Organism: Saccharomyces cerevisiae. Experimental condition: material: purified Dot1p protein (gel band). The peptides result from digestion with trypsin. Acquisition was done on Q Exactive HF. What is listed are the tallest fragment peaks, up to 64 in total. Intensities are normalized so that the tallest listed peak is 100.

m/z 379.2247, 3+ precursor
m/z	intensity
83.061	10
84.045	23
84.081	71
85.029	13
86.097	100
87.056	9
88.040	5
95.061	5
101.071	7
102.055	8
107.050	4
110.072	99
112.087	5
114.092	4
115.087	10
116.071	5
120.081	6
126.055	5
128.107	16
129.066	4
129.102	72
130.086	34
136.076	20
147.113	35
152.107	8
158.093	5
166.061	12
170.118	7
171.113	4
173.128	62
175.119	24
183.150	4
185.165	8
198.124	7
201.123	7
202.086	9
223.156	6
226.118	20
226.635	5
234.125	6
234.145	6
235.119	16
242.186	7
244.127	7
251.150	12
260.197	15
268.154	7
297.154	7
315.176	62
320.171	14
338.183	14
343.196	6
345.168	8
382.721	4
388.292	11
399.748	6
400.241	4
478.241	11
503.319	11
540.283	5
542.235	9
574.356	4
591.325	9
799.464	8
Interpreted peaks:
147.113	y1
260.197	y2
388.292	y3
399.748	y7^2
201.123	b2
338.183	b3
129.102	y1-H2O
130.086	y1-NH3
242.186	y2-H2O
320.171	b3-H2O
173.128	a2
297.154	int PQA
84.045	imm Q-NH3
84.081	imm K-NH3
86.097	imm L/I
87.056	imm N
101.071	imm Q
110.072	imm H
Candidates, best first:
1. SIHPQANKLK (prob. 98%)
Mods: none | Matched intensity: 57% | Cleavages seen: 5 of 9 | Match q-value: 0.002 | Protein: Histone-lysine N-methyltransferase, H3 lysine-79 specific (DOT1, Q04089) | Position in protein: 353-362 | Observed mass: 1134.652 Da